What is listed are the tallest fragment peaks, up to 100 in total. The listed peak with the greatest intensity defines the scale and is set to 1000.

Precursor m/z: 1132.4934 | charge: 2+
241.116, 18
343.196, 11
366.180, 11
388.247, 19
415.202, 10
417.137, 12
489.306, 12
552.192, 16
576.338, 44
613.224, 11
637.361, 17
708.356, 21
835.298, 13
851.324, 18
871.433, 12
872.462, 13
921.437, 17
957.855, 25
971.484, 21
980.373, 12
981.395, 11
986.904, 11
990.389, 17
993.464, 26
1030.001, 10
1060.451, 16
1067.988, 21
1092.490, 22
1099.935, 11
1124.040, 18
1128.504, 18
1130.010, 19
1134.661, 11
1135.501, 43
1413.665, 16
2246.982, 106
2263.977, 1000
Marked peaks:
m/z 489.306: y4
m/z 552.192: b4
m/z 576.338: y5
m/z 851.324: b7
m/z 971.484: y8
m/z 993.464: y17^2
m/z 1413.665: y12
m/z 2263.977: parent
First choice: M[+15.9949]MC[+57.0215]LNGQQGEQTYMSTLQK
Confidence: 45%
Runners-up: MM[+15.9949]C[+57.0215]LNGQQGEQTYMSTLQK, probability 45%
The fragments leave the site open.
Protein: Heat shock protein HslJ (SAMN05444388_102316, A0A1M5IZ63) | Protein positions: 99-117 | Organism: Flavobacterium johnsoniae | Precursor neutral mass: 2262.972 Da

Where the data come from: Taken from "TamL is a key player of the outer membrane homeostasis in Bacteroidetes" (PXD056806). The biological material was derived from Flavobacterium johnsoniae. Conditions of this sample: medium: CYE medium. Proteolysis was carried out with trypsin. Mass spectrometer used: timsTOF Pro.